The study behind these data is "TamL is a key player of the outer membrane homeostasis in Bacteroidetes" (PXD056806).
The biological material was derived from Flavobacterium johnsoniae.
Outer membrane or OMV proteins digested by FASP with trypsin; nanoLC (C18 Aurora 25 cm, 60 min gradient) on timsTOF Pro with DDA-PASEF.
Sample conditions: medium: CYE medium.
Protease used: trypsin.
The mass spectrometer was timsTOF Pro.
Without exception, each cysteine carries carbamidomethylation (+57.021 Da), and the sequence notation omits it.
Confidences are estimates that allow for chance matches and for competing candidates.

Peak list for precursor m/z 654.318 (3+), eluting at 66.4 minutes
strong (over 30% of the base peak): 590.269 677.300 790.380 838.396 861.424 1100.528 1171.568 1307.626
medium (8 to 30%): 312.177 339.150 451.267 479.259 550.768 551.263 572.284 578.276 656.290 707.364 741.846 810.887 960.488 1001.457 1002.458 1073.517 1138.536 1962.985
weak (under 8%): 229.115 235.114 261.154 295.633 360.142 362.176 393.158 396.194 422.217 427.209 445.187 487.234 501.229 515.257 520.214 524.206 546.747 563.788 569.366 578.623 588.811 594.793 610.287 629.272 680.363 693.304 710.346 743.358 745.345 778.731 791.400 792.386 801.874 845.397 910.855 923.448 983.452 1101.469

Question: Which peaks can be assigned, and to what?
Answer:
b2: 229.12
y4^2+: 295.63
y2: 312.18
y5^2+: 339.15
int PMM: 360.14
y7-H2O^2+: 422.22
y3: 427.21
a4: 451.27
b4: 479.26
b8^2+: 501.23
b9^2+: 550.77
y14^3+: 578.28
y4: 590.27
y5: 677.30
int PMMYVA: 693.30
b6: 707.36
y12^2+: 741.85
y6: 790.38
y13-NH3^2+: 801.87
b7: 838.40
y7: 861.42
y8: 960.49
b8-H2O: 983.45
b8: 1001.46
b9: 1100.53
b10: 1171.57

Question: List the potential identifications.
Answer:
  VEIHPMMYVALSYDHR (99%)